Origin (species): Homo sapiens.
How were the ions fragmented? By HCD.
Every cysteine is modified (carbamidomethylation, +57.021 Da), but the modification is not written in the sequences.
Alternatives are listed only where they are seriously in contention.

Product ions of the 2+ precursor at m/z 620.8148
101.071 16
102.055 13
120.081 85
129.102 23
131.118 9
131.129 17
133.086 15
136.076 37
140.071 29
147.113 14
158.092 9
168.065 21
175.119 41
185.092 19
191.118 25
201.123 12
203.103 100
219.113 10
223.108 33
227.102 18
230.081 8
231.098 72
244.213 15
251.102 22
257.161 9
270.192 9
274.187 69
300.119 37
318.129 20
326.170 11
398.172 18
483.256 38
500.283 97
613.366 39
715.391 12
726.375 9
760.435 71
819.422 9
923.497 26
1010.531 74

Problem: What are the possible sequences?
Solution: TESYFIPEVR - 0.99

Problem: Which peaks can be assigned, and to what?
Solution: imm(E) at 102.06; imm(F) at 120.08; imm(Y) at 136.08; y1-NH3 at 158.09; y1 at 175.12; a2 at 203.10; SY-CO internal at 223.11; PE internal at 227.10; b2 at 231.10; SY internal at 251.10; y2-NH3 at 257.16; y2 at 274.19; b3-H2O at 300.12; b3 at 318.13; PEV internal at 326.17; SYF internal at 398.17; y4-NH3 at 483.26; y4 at 500.28; y5 at 613.37; y6 at 760.44; y7 at 923.50; y8 at 1010.53

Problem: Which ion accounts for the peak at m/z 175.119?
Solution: The ion y1 gives the peak at m/z 175.119; it corresponds to the last residue (R), charge 1+.

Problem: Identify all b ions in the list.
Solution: b2 and b3.

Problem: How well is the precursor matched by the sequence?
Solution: Calculation gives m/z 620.8141, hence an error of +1.2 ppm.